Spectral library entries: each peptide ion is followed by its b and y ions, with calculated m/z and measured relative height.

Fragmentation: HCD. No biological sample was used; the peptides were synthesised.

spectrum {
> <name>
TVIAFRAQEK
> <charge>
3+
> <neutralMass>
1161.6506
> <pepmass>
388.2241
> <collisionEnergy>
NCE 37
[147.113, 34](y1)  [201.123, 32](b2)  [276.155, 7](y2)  [389.714, 6](y6^2)  [404.214, 1](y3)
[425.233, 23](y7^2)  [475.251, 11](y4)  [481.775, 12](y8^2)  [631.352, 9](y5)  [778.421, 46](y6)
[849.458, 100](y7)  [962.542, 5](y8)
}

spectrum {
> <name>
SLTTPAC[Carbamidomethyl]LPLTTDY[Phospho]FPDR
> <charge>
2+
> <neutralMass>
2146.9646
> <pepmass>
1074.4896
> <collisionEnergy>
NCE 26
[175.119, 4](y1)  [201.123, 4](b2)  [302.171, 3](b3)  [387.199, 13](y3)  [403.219, 2](b4)
[534.267, 9](y4)  [777.297, 7](y5)  [789.339, 2](y12^2)  [844.423, 12](b8)  [873.384, 100](y14^2)
[892.324, 3](y6)  [923.908, 31](y15^2)  [974.432, 3](y16^2)  [993.371, 16](y7)  [1094.419, 16](y8)
[1304.556, 99](y10)  [1417.640, 16](y11)  [1577.671, 7](y12)  [1745.760, 19](y14)
}

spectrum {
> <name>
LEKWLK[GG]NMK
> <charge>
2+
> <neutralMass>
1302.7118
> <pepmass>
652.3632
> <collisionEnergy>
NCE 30
[147.113, 15](y1)  [243.134, 18](b2)  [278.153, 11](y2)  [371.229, 9](b3)  [392.196, 21](y3)
[513.790, 3](b7^2)  [531.300, 100](y7^2)  [557.308, 27](b4)  [595.821, 35](y8^2)  [634.334, 46](y4)
[670.392, 13](b5)  [747.418, 59](y5)  [912.530, 9](b6)  [933.497, 100](y6)  [1026.573, 6](b7)
[1061.592, 38](y7)  [1157.614, 5](b8)  [1190.635, 6](y8)
}

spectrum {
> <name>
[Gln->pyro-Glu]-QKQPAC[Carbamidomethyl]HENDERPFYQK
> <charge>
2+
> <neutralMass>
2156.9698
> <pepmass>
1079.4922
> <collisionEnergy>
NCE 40
[147.113, 10](y1)  [240.134, 53](b2)  [275.171, 11](y2)  [368.193, 47](b3)  [438.235, 16](y3)
[465.246, 8](b4)  [585.303, 9](y4)  [596.246, 6](b10^2)  [663.310, 5](y10^2)  [682.356, 35](y5)
[696.313, 10](b6)  [731.839, 7](y11^2)  [833.372, 12](b7)  [838.457, 27](y6)  [847.373, 5](y13^2)
[895.899, 12](y14^2)  [962.415, 5](b8)  [967.500, 100](y7)  [1076.458, 4](b9)  [1082.526, 10](y8)
[1191.485, 9](b10)  [1196.569, 34](y9)  [1320.527, 6](b11)  [1325.612, 38](y10)  [1462.671, 30](y11)
[1622.702, 12](y12)  [1693.739, 8](y13)  [1790.792, 11](y14)
}

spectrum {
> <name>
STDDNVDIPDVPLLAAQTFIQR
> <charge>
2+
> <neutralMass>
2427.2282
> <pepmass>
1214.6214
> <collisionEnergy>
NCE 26
[175.119, 2](y1)  [303.178, 4](y2)  [416.262, 3](y3)  [419.141, 2](b4)  [533.184, 5](b5)
[563.330, 2](y4)  [632.252, 12](b6)  [664.378, 3](y5)  [747.279, 20](b7)  [784.943, 2](y14^2)
[792.436, 4](y6)  [841.485, 1](y15^2)  [860.363, 30](b8)  [863.473, 7](y7)  [934.510, 9](y8)
[1047.595, 3](y9)  [1171.511, 6](b11)  [1257.731, 38](y11)  [1356.800, 7](y12)  [1471.827, 1](y13)
[1568.880, 100](y14)  [1681.964, 5](y15)  [1796.990, 7](y16)
}

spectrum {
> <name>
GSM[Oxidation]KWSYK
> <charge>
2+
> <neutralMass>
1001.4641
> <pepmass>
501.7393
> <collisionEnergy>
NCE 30
[145.061, 28](b2)  [147.113, 100](y1)  [292.096, 7](b3)  [310.176, 37](y2)  [356.195, 9](y5^2)
[397.208, 47](y3)  [420.191, 7](b4)  [429.713, 48](y6^2)  [473.229, 49](y7^2)  [583.287, 48](y4)
[606.270, 11](b5)  [693.302, 19](b6)  [711.382, 31](y5)  [856.366, 11](b7)  [858.418, 23](y6)
}

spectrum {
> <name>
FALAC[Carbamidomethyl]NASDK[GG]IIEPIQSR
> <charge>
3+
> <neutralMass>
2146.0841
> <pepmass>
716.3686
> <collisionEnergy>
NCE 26
[175.119, 4](y1)  [219.113, 35](b2)  [262.151, 6](y2)  [300.677, 10](y5^2)  [332.197, 19](b3)
[365.198, 3](y6^2)  [390.210, 8](y3)  [403.234, 8](b4)  [421.740, 2](y7^2)  [503.294, 3](y4)
[563.265, 4](b5)  [596.774, 7](b10^2)  [599.351, 4](y9^2)  [600.346, 100](y5)  [653.316, 6](b11^2)
[700.381, 6](y11^2)  [709.858, 4](b12^2)  [729.389, 77](y6)  [735.899, 2](y12^2)  [748.345, 9](b7)
[774.380, 3](b13^2)  [792.921, 5](y13^2)  [835.377, 3](b8)  [842.473, 65](y7)  [872.936, 22](y14^2)
[908.455, 30](y15^2)  [950.404, 4](b9)  [955.557, 12](y8)  [964.997, 21](y16^2)  [1000.515, 7](y17^2)
[1192.542, 7](b10)  [1197.695, 2](y9)  [1305.626, 8](b11)
}